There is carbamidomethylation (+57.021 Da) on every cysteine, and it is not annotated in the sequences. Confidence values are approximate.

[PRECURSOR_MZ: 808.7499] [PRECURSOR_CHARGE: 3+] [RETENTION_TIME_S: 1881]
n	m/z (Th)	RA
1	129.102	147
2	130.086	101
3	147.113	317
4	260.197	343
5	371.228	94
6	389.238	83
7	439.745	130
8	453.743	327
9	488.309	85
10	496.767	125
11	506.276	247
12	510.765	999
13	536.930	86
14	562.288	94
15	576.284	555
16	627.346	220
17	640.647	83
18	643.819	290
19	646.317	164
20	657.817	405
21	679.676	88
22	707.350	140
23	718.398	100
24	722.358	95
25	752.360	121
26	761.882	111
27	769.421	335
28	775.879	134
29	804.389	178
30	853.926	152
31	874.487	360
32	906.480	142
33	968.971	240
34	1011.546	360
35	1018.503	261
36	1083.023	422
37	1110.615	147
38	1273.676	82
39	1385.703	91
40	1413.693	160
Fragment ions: {"129.10": "y1-H2O", "130.09": "y1-NH3", "147.11": "y1", "260.20": "y2", "371.23": "y3-H2O", "389.24": "y3", "453.74": "b8++", "488.31": "y4", "506.28": "y9++", "510.77": "b9++", "576.28": "b10++", "627.35": "b5", "657.82": "b11++", "707.35": "b12++", "718.40": "y6", "769.42": "b7", "775.88": "b13++", "804.39": "b14++", "853.93": "b15++", "874.49": "y8", "906.48": "b8", "968.97": "b17++", "1011.55": "y9", "1018.50": "b18++", "1083.02": "b19++", "1110.62": "y10", "1273.68": "y11", "1385.70": "a12", "1413.69": "b12"}
Match: IIREDAAHNMYVHGVTEVEIK
P(correct): 0.99
PTMs: none | Calculated monoisotopic mass: 2423.2267 Da | Error: +0.5 ppm | Explained intensity: 84% | Bonds covered: 14 of 20 | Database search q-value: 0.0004 | Observed mass: 2423.228 Da

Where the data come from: Digestion of the proteins employed trypsin. MS/MS acquired on Orbitrap Fusion.